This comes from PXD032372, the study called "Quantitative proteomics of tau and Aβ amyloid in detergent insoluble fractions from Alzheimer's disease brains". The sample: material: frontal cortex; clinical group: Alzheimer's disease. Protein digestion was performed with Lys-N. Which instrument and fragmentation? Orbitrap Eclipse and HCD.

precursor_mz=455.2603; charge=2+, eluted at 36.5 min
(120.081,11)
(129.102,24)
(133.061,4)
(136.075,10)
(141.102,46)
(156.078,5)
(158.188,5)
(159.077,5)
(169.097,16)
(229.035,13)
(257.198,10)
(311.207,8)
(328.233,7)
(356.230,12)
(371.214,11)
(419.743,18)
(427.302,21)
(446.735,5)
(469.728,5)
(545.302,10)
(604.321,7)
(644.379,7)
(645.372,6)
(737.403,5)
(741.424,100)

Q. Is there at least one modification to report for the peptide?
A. No reportable modification.

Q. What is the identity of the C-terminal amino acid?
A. Leucine or isoleucine, L/I.

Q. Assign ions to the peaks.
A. 141.102 (a2), 169.097 (b2), 371.214 (y7++), 419.743 (y8++), 545.302 (y5), 644.379 (y6), 741.424 (y7)

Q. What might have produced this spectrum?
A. APPVAERGL
Assignment confidence: very strong, 99%

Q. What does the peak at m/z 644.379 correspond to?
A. mz=644.379; ion=y6; description=the last 6 residues (VAERGL), charge 1+

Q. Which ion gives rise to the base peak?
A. Ion y7 is the peak at m/z 741.424: the last 7 residues (PVAERGL), charge 1+.

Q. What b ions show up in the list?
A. b2.